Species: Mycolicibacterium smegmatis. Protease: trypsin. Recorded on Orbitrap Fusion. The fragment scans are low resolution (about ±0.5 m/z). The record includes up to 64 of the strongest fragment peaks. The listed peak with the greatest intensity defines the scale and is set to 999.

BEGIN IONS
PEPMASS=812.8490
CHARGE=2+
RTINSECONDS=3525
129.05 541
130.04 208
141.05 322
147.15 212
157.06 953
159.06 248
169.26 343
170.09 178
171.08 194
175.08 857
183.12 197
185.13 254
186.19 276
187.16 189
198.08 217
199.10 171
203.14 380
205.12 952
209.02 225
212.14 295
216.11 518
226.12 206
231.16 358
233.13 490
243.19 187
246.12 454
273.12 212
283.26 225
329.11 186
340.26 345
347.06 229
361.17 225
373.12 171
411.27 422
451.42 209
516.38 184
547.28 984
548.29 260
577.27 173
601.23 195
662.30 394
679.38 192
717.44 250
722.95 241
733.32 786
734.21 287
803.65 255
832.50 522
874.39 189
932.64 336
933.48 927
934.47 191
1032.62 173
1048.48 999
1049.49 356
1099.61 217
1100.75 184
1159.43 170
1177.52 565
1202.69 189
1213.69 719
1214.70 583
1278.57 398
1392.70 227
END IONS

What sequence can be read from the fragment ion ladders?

The neutral mass of the precursor (m/z 812.8490, 2+) is 1623.683 Da.

y-ion series, C-terminus onward, starting at 19.018 (water plus a proton):
y1 175.08: +156.06 = R
y? 361.17: +186.09 = perhaps W, or A + D, or E + G, or S + V (order unknown)
y? 547.28: +186.11 = W
y? 662.30: +115.02 = D
y? 733.32: +71.02 = A
y? 832.50: +99.18 = V
y? 933.48: +100.98 = T
y? 1048.48: +115.00 = D
y? 1177.52: +129.04 = E
y? 1278.57: +101.05 = T
y? 1392.70: +114.13 = N
From the last y ion up to MH+: 231.99 = perhaps M + T (order unknown)

b ions, from the N-terminus, starting at a proton (1.007):
b2 233.13: +232.12 = perhaps M + T (order unknown)
b3 347.06: +113.93 = N
b5 577.27: +230.21 = perhaps D + D, or E + T, or M + V (order unknown)

Sequence with mass gaps: {232.12}NTEDTVADW{186.09}R.

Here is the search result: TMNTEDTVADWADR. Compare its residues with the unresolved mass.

TM accounts for the 232.12 gap (calc. 232.088).
AD accounts for the 186.09 gap (calc. 186.064).
The peptide's calculated mass is 1623.684 Da.

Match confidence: firm
Fragment assignments: {"y9": 1048.48, "y4": 547.28, "y1-H2O": 157.06, "a2": 205.12, "y8": 933.48, "y1": 175.08, "y6": 733.32, "y10": 1177.52, "y7": 832.50, "b2": 233.13, "y11": 1278.57, "y5": 662.30, "y9 iso1": 1049.49, "y6 iso1": 734.21, "y4 iso1": 548.29, "p-H2O++": 803.65, "imm. W": 159.06, "b3": 347.06, "y12": 1392.70, "y3": 361.17, "y2-NH3": 273.12, "y8 iso1": 934.47, "b8-H2O": 874.39, "b3-H2O": 329.11, "b5": 577.27, "y10-H2O": 1159.43}